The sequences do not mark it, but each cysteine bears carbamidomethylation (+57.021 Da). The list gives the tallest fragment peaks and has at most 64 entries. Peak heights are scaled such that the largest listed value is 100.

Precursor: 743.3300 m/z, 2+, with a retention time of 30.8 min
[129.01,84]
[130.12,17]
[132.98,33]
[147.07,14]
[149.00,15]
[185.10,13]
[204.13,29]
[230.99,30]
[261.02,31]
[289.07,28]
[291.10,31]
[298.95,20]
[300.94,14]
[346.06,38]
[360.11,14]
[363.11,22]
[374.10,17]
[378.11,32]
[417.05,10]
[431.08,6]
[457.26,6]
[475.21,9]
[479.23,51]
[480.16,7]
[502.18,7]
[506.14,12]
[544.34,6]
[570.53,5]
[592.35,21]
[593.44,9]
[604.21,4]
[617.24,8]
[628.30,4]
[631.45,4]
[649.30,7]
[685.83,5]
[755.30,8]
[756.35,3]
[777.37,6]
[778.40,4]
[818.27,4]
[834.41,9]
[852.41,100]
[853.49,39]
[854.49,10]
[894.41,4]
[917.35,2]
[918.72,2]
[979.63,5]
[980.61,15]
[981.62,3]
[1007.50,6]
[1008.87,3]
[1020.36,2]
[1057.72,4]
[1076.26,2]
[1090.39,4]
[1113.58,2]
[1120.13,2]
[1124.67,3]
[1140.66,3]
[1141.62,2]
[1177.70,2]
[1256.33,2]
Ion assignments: 852.41 y8, 129.01 y1-H2O, 479.23 y5, 853.49 y8 13C, 346.06 b3, 378.11 y4, 291.10 y3, 230.99 b2, 204.13 y2, 592.35 y6, 980.61 y9, 360.11 y4-H2O, 147.07 y1, 506.14 b4, 834.41 y8-H2O, 593.44 y6 13C, 617.24 b5-NH3, 755.30 y7, 480.16 y5 13C, 1007.50 b8, 685.83 y12++, 628.30 y11++, 894.41 b7, 1090.39 b9-H2O, 756.35 y7 13C, 981.62 y9 13C, 1140.66 y10, 1141.62 y10 13C
Peptide: DDDCKPYITSSGK
Certainty: firm
Competing matches: none
Modifications: only the fixed ones | Error: +0.1 ppm | Backbone bonds with an ion: 12 of 12 | Source protein: Protein shisa-5 (shisa10.1, Q1LXB2) | Position in protein: 22-34 | Cleavage: one end was not made by the enzyme

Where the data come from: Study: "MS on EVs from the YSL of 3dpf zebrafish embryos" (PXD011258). Sampled organism(s): Danio rerio. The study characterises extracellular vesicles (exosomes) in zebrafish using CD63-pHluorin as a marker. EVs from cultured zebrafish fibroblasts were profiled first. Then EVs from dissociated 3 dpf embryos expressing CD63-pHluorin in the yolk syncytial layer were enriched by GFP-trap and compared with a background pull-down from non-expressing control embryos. The protein sample was treated with trypsin for digestion. Mass spectrometer: LTQ Orbitrap. Fragmentation method: HCD. The fragment scans are low resolution (about ±0.5 m/z).